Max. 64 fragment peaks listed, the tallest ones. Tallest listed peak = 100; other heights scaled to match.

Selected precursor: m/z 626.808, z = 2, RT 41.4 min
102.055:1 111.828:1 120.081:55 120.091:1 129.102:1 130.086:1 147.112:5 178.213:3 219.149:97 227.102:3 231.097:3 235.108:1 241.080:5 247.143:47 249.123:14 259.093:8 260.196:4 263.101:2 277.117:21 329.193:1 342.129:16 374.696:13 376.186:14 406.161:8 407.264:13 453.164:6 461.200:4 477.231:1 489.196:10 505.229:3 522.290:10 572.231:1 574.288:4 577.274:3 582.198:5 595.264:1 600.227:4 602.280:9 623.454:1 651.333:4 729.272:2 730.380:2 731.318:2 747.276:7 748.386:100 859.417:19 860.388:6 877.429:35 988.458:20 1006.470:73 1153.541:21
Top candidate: VFEEPEDFLK
Chance of being right: 0.99
Formula: C59H85N11O19
Bonds covered: 9 of 9
Neutral mass: 1251.601 Da
Peak annotations:
102.055 1 E immonium
111.828 1 none
120.081 55 F immonium
120.091 1 none
129.102 1 y1-H2O+
130.086 1 y1-NH3+
147.112 5 y1+
178.213 3 none
219.149 97 a2+
227.102 3 int EP
231.097 3 int EE-CO
235.108 1 int DF-CO
241.080 5 int EE-H2O
247.143 47 b2+
249.123 14 int FE-CO
259.093 8 int EE
260.196 4 y2+
263.101 2 int DF
277.117 21 int FE
329.193 1 none
342.129 16 int PED
374.696 13 y6++
376.186 14 b3+
406.161 8 int FEE
407.264 13 y3+
453.164 6 none
461.200 4 none
477.231 1 a4+
489.196 10 int PEDF
505.229 3 b4+
522.290 10 y4+
572.231 1 none
574.288 4 a5+
577.274 3 y9++
582.198 5 none
595.264 1 none
600.227 4 none
602.280 9 b5+
623.454 1 none
651.333 4 y5+
729.272 2 none
730.380 2 y6-H2O+
731.318 2 b6+
747.276 7 none
748.386 100 y6+
859.417 19 y7-H2O+
860.388 6 none
877.429 35 y7+
988.458 20 y8-H2O+
1006.470 73 y8+
1153.541 21 y9+

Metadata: The sample: run type: standard; material: synthetic tryptic peptide pool. Instrument used: Orbitrap Fusion ETD. Fragmentation used: HCD. Source: synthetic peptides.